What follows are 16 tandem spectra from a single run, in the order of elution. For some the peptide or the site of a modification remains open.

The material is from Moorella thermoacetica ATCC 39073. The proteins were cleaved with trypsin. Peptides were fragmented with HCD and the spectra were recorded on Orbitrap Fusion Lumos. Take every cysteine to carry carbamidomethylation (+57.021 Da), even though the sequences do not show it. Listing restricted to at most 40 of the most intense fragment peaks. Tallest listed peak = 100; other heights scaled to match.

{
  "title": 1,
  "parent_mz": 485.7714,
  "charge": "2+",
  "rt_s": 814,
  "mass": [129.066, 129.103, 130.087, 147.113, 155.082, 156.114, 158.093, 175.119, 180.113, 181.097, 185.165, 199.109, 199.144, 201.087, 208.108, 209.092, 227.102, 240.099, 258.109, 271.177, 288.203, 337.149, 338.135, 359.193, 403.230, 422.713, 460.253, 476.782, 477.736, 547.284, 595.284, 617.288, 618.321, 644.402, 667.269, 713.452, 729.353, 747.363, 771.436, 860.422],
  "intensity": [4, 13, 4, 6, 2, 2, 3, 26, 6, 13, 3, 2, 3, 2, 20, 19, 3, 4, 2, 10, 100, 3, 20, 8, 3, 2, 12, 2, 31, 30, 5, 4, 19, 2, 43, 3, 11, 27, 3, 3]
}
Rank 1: EQTHITLK with an M+1 precursor
Certainty: 0.40
Alternatives: none of these (confidence 0.60)
Observed mass: 969.528 Da (M+1 peak)
Annotation: 129.103 [y1-H2O] | 130.087 [y1-NH3] | 147.113 [y1] | 240.099 [b2-H2O] | 258.109 [b2]

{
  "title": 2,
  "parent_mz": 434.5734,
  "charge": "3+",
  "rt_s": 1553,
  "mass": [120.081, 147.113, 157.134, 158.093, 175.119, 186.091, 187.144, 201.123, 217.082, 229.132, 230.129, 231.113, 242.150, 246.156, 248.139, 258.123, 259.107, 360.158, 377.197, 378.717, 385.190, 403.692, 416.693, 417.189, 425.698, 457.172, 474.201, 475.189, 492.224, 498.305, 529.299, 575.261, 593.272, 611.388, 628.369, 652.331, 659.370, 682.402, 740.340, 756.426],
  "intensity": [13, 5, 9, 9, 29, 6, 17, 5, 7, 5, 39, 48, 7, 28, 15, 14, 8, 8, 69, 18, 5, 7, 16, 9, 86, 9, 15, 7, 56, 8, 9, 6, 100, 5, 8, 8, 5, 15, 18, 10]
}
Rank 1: RVLELANEEAR with an M+2 precursor
Certainty: 0.60
Alternatives: none of these (confidence 0.40)
Observed mass: 1300.698 Da (M+2 peak)
Annotation: 120.081 [b2-NH3²⁺] | 158.093 [y1-NH3] | 175.119 [y1] | 229.132 [y2-NH3] | 246.156 [y2] | 498.305 [b4] | 611.388 [b5]

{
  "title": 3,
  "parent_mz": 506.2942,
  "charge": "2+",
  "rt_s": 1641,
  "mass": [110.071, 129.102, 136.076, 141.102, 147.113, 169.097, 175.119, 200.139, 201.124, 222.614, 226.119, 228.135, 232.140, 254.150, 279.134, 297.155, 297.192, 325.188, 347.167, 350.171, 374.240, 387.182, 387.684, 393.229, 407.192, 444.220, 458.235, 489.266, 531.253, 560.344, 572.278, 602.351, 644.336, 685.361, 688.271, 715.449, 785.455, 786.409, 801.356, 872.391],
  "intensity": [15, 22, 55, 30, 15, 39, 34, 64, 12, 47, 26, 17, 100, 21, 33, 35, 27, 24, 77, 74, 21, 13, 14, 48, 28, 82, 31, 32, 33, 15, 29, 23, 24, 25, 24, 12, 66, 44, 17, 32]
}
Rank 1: PAQILDGK[Acetyl]K
Certainty: 0.40
Alternatives: none of these (confidence 0.60)
Observed mass: 1010.574 Da
Annotation: 129.102 [y1-H2O] | 141.102 [a2] | 147.113 [y1] | 169.097 [b2] | 297.155 [b3] | 374.240 [y3] | 489.266 [y4] | 602.351 [y5]

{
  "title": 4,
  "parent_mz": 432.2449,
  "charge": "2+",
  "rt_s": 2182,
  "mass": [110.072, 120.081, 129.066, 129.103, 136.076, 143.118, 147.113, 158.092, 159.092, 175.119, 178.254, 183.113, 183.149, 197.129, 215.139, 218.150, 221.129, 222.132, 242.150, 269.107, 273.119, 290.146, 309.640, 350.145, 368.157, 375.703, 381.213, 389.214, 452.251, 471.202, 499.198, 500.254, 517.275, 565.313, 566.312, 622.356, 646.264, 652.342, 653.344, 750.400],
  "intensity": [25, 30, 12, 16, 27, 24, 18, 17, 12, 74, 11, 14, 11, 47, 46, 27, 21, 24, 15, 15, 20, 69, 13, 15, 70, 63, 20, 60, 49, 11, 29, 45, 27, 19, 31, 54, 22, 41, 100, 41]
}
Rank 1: LPSGLGYR with an M+1 precursor
Certainty: 0.70
Alternatives: none of these (confidence 0.30)
Observed mass: 862.475 Da (M+1 peak)
Annotation: 136.076 [immonium Y] | 158.092 [y1-NH3] | 175.119 [y1] | 183.149 [a2] | 565.313 [y5] | 566.312 [y5 M+1] | 652.342 [y6] | 653.344 [y6 M+1]

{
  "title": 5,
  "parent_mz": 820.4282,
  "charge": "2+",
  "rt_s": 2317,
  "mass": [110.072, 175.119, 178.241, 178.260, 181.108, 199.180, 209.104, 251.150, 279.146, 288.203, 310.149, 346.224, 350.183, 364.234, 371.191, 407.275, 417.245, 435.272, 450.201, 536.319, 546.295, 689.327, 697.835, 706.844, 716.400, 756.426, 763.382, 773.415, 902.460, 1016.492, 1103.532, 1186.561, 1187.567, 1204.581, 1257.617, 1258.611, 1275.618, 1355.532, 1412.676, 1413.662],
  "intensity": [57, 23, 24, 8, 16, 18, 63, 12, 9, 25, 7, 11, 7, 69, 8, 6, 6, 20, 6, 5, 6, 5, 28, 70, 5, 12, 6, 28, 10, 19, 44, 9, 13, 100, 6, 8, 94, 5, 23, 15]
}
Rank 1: IIHATSNEGGLEELR with an M+1 precursor
Certainty: 0.99
Alternatives: none
Modified residues: none
Elemental formula: C69H115N21O25
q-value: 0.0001
Observed mass: 1638.842 Da (M+1 peak)
Annotation: 110.072 [immonium H] | 175.119 [y1] | 181.108 [int HA-CO] | 199.180 [a2] | 209.104 [int HA] | 251.150 [int IH] | 288.203 [y2] | 310.149 [int HAT] | 346.224 [b3-H2O] | 364.234 [b3] | 407.275 [a4] | 417.245 [y3] | 435.272 [b4] | 536.319 [b5] | 697.835 [y13-H2O²⁺] | 706.844 [y13²⁺] | 716.400 [y6] | 763.382 [y14²⁺] | 773.415 [y7] | 902.460 [y8] | 1016.492 [y9] | 1103.532 [y10] | 1186.561 [y11-H2O] | 1187.567 [y11-H2O M+1] | 1204.581 [y11] | 1257.617 [y12-H2O] | 1258.611 [y12-H2O M+1] | 1275.618 [y12] | 1412.676 [y13]

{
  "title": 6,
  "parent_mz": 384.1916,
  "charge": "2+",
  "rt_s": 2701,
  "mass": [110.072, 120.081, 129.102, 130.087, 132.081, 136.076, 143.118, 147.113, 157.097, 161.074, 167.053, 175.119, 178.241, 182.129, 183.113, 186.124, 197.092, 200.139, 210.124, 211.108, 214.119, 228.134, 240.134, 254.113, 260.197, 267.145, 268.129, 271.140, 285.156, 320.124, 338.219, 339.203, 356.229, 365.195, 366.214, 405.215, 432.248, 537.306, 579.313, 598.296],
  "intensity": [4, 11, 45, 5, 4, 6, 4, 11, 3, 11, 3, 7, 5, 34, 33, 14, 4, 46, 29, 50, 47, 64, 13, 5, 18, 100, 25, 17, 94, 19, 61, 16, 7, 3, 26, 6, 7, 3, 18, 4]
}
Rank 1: GMFGDIK
Certainty: 0.75
Alternatives: none of these (confidence 0.25)
Observed mass: 766.369 Da
Annotation: 120.081 [immonium F] | 129.102 [y1-H2O] | 130.087 [y1-NH3] | 147.113 [y1] | 161.074 [a2] | 260.197 [y2] | 432.248 [y4] | 579.313 [y5]

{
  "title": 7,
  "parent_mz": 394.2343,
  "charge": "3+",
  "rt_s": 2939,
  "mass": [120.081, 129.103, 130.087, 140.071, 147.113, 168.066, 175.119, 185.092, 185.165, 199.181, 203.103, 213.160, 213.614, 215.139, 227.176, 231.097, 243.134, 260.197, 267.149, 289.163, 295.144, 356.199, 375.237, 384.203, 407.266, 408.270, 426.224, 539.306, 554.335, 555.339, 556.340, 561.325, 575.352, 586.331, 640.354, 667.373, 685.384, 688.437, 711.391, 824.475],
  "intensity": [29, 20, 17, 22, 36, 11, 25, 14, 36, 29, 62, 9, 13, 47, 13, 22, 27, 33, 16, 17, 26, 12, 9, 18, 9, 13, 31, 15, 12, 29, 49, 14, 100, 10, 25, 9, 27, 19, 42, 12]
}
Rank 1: LELLATIHGGR with an M+1 precursor
Certainty: 0.99
Alternatives: none
Modified residues: none
Elemental formula: C52H90N16O15
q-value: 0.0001
Observed mass: 1179.681 Da (M+1 peak)
Annotation: 175.119 [y1] | 213.614 [y4²⁺] | 215.139 [a2] | 243.134 [b2] | 289.163 [y3] | 356.199 [y7²⁺] | 426.224 [y4] | 539.306 [y5] | 640.354 [y6] | 711.391 [y7] | 824.475 [y8]

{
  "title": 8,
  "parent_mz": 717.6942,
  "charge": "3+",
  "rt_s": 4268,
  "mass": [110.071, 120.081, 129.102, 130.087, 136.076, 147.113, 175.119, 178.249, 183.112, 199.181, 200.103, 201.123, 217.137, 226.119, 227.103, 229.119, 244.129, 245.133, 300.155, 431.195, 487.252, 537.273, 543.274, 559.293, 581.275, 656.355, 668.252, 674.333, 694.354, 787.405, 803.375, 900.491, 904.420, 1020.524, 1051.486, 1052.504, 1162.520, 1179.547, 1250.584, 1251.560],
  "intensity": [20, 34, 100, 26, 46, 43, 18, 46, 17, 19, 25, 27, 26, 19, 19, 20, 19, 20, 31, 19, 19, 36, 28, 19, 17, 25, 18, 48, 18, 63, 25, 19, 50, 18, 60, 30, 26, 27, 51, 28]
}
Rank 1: LDKGEIMIAQFTEHTSAMK with an M+1 precursor
Certainty: 0.99
Alternatives: none
Modified residues: none
Elemental formula: C93H152N24O30S2
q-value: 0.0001
Protein: Transcription attenuation protein MtrB (Moth_1870, Q2RHB9)
Observed mass: 2150.061 Da (M+1 peak)
Annotation: 110.071 [immonium H] | 120.081 [immonium F] | 129.102 [y1-H2O] | 130.087 [y1-NH3] | 147.113 [y1] | 200.103 [int AQ] | 201.123 [a2] | 217.137 [int IM-CO] | 229.119 [b2] | 244.129 [int DK] | 245.133 [int IM] | 300.155 [int GEI] | 431.195 [int GEIM] | 537.273 [y5] | 543.274 [b5] | 581.275 [y10-H2O²⁺] | 656.355 [b6] | 674.333 [y6] | 787.405 [b7] | 803.375 [y7] | 900.491 [b8] | 904.420 [y8] | 1051.486 [y9] | 1162.520 [y10-NH3] | 1179.547 [y10] | 1250.584 [y11]

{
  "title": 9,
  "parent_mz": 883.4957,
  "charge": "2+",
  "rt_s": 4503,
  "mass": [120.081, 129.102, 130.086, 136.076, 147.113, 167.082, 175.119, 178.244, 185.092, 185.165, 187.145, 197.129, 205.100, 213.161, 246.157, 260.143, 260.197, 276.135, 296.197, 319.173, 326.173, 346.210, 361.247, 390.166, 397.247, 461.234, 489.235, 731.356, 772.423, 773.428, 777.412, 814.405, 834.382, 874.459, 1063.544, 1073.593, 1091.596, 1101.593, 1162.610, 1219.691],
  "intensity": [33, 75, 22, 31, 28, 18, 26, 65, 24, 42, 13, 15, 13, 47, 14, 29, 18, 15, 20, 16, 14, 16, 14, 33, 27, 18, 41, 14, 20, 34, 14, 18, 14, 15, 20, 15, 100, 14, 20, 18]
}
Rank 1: VLTTMKPYEVIETIK with an M+1 precursor
Certainty: 0.99
Alternatives: none
Modified residues: none
Elemental formula: C81H137N17O24S
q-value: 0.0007
Observed mass: 1764.977 Da (M+1 peak)
Annotation: 129.102 [y1-H2O] | 130.086 [y1-NH3] | 136.076 [immonium Y] | 147.113 [y1] | 185.165 [a2] | 213.161 [b2] | 260.143 [int MK] | 260.197 [y2] | 296.197 [b3-H2O] | 361.247 [y3] | 390.166 [int PYE] | 397.247 [b4-H2O] | 489.235 [int PYEV] | 731.356 [int PYEVIE] | 1063.544 [b9] | 1073.593 [y9-H2O] | 1091.596 [y9] | 1162.610 [b10] | 1219.691 [y10]

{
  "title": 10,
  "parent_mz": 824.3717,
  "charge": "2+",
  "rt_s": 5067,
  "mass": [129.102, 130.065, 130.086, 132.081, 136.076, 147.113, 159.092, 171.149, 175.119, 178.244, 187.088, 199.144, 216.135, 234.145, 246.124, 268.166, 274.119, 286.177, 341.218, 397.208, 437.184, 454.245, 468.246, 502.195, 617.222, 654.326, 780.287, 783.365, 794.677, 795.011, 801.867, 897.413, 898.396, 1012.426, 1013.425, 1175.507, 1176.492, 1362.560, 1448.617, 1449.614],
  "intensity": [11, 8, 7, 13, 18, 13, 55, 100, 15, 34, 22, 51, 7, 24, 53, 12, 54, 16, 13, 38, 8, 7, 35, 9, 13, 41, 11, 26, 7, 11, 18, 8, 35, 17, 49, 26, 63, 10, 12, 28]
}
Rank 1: VVSWYDN[Deamidated]EWAYSK
Certainty: 0.98
Alternatives: none
Modified residues: deamidation on N7
Elemental formula: C78H102N16O24
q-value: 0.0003
Observed mass: 1646.729 Da
Annotation: 129.102 [y1-H2O] | 130.086 [y1-NH3] | 136.076 [immonium Y] | 147.113 [y1] | 159.092 [immonium W] | 171.149 [a2] | 199.144 [b2] | 216.135 [y2-H2O] | 234.145 [y2] | 246.124 [int SW-CO] | 268.166 [b3-H2O] | 274.119 [int SW] | 286.177 [b3] | 397.208 [y3] | 437.184 [int SWY] | 454.245 [b4-H2O] | 468.246 [y4] | 502.195 [int N[Deamidated]EWA] | 654.326 [y5] | 783.365 [y6] | 898.396 [y7] | 1013.425 [y8] | 1176.492 [y9] | 1362.560 [y10] | 1449.614 [y11]

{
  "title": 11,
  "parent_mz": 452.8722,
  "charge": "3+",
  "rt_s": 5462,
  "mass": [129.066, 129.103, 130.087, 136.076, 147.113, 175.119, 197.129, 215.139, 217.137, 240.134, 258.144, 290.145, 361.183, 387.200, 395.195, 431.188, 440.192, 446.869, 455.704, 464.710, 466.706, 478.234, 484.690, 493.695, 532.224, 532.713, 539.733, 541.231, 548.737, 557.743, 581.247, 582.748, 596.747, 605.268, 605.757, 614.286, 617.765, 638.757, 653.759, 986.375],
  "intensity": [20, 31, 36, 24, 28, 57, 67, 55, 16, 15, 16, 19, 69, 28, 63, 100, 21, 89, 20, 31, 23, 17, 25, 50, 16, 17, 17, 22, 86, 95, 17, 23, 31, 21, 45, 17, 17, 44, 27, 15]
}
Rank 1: EIGELIADAMEK + a calcium ion in place of two protons (+37.947 Da) (site open)
Certainty: 0.40
Alternatives: none of these (confidence 0.60)
Observed mass: 1355.595 Da
Annotation: 129.103 [y1-H2O] | 130.087 [y1-NH3] | 147.113 [y1] | 215.139 [a2] | 258.144 [y2-H2O] | 446.869 [prec-H2O³⁺] | 478.234 [y4] | 548.737 [y10-H2O²⁺] | 557.743 [y10²⁺] | 605.268 [y11-H2O²⁺] | 614.286 [y11²⁺]

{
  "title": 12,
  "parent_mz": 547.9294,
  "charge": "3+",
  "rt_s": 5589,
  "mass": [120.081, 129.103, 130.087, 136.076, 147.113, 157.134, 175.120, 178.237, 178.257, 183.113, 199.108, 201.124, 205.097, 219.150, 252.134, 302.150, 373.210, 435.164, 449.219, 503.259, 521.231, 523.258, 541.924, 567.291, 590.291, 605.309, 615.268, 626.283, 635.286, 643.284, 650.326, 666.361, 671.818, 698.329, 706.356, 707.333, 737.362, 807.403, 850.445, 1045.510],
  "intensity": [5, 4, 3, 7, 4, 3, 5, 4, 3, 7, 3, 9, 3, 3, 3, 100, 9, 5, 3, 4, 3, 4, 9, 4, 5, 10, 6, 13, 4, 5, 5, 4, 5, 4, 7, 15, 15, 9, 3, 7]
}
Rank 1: EVALDYLAAGIDPEK with a calcium ion in place of two protons (+37.947 Da); the site is not settled
Certainty: 0.40
Alternatives: none of these (confidence 0.60)
Observed mass: 1640.766 Da
Annotation: 129.103 [y1-H2O] | 130.087 [y1-NH3] | 136.076 [immonium Y] | 147.113 [y1] | 201.124 [a2] | 373.210 [y3] | 541.924 [prec-H2O³⁺] | 615.268 [y11²⁺] | 671.818 [y12²⁺] | 698.329 [y13-H2O²⁺] | 707.333 [y13²⁺]

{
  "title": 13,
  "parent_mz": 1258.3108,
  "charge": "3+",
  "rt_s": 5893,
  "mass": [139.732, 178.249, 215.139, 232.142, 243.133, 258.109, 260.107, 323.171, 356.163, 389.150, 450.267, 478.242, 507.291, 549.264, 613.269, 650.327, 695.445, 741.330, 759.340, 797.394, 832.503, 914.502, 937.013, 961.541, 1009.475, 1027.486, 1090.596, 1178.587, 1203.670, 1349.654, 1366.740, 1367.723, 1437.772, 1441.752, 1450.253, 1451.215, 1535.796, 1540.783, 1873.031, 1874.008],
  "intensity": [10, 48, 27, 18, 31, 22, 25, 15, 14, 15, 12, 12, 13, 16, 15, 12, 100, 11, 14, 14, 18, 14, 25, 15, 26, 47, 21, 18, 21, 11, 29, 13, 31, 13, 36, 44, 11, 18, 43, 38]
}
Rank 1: ELMQEAGIPTAAHATFTEPGPALAYLEEHPGPVVVK with an M+2 precursor
Certainty: 0.90
Alternatives: none
Modified residues: none
Elemental formula: C171H264N42O52S
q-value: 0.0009
Observed mass: 3771.911 Da (M+2 peak)
Annotation: 215.139 [a2] | 243.133 [b2] | 258.109 [int QE] | 260.107 [int MQ] | 323.171 [int PGPA] | 356.163 [b3-H2O] | 389.150 [int MQE] | 478.242 [int PTAAH] | 507.291 [int PGPALA] | 613.269 [b5-H2O] | 695.445 [y7] | 741.330 [b7-H2O] | 759.340 [b7] | 832.503 [y8] | 937.013 [y18²⁺] | 961.541 [y9] | 1090.596 [y10] | 1203.670 [y11] | 1349.654 [b13] | 1366.740 [y12] | 1437.772 [y13] | 1441.752 [y28-NH3²⁺] | 1450.253 [y28²⁺] | 1873.031 [y18]

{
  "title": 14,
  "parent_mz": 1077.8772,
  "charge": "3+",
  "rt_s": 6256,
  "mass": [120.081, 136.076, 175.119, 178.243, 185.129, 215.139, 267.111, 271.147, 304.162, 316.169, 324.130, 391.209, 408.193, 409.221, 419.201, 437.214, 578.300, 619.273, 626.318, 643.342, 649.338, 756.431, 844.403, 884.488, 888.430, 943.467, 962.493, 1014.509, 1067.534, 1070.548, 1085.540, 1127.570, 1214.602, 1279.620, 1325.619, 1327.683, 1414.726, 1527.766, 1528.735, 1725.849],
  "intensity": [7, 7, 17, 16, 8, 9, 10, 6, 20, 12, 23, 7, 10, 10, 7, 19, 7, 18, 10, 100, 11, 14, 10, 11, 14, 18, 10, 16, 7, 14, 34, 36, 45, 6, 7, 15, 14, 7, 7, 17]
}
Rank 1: EHGIPFYVAAPASTFDLSLSGGEQIPIEER with an M+1 precursor
Certainty: 0.99
Alternatives: none
Modified residues: none
Elemental formula: C146H220N36O47
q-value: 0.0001
Observed mass: 3230.610 Da (M+1 peak)
Annotation: 120.081 [immonium F] | 136.076 [immonium Y] | 175.119 [y1] | 267.111 [b2] | 304.162 [y2] | 324.130 [b3] | 408.193 [int PFY] | 409.221 [a4] | 419.201 [b4-H2O] | 437.214 [b4] | 578.300 [int PFYVA] | 619.273 [int PASTFD] | 626.318 [y5-NH3] | 643.342 [y5] | 649.338 [int PFYVAA] | 756.431 [y6] | 844.403 [b7] | 884.488 [y7] | 943.467 [b8] | 1014.509 [b9] | 1067.534 [b10-H2O] | 1070.548 [y9] | 1085.540 [b10] | 1127.570 [y10] | 1214.602 [y11] | 1327.683 [y12] | 1414.726 [y13] | 1528.735 [b29²⁺]

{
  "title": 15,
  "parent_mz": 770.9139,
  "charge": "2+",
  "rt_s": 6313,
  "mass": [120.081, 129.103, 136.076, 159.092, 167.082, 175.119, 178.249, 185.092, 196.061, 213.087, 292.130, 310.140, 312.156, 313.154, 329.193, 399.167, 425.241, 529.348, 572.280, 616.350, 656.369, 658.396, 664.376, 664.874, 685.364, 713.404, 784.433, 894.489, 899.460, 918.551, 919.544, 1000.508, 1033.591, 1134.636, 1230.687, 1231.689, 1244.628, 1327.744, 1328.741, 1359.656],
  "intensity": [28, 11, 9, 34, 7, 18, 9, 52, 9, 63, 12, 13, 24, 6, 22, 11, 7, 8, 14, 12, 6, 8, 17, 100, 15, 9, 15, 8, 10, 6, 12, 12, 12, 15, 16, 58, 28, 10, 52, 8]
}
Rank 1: DPPPTNFLEILQR with an M+1 precursor
Certainty: 0.90
Alternatives: DPPPTN[Deamidated]FLEILQR (confidence 0.10)
Either deamidation, or the instrument picked a heavier isotope.
Modified residues: none
Elemental formula: C70H110N18O21
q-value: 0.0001
Observed mass: 1539.813 Da (M+1 peak)
Annotation (top candidate): 120.081 [immonium F] | 175.119 [y1] | 185.092 [a2] | 213.087 [b2] | 292.130 [b3-H2O] | 310.140 [b3] | 313.154 [int PTN] | 529.348 [y4] | 658.396 [y5] | 664.376 [y11²⁺] | 664.874 [y11²⁺ M+1] | 918.551 [y7] | 1230.687 [y10] | 1231.689 [y10 M+1] | 1327.744 [y11] | 1328.741 [y11 M+1]

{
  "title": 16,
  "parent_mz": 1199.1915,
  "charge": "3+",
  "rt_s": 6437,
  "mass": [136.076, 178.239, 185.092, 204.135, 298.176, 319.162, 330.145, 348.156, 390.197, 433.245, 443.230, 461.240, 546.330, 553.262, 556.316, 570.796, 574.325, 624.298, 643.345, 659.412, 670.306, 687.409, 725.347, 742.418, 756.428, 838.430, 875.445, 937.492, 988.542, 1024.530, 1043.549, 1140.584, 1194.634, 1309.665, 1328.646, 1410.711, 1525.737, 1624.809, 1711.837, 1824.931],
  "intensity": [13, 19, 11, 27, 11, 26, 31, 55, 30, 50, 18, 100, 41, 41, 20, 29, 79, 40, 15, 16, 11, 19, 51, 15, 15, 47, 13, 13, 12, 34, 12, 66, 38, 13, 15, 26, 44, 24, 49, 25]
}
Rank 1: AAGDEEAHMMDEDFLQALEYGMPPAGGMGIGIDR with an M+1 precursor
Certainty: 0.50
Alternatives: AAGDEEAHMMDEDFLQ[Deamidated]ALEYGMPPAGGMGIGIDR (confidence 0.10); none of these (confidence 0.40)
Either deamidation, or the instrument picked a heavier isotope.
Observed mass: 3594.553 Da (M+1 peak)
Annotation (top candidate): 136.076 [immonium Y] | 443.230 [y4-NH3] | 556.316 [y5-NH3] | 570.796 [y12²⁺] | 875.445 [y9] | 1140.584 [y12] | 1328.646 [y14]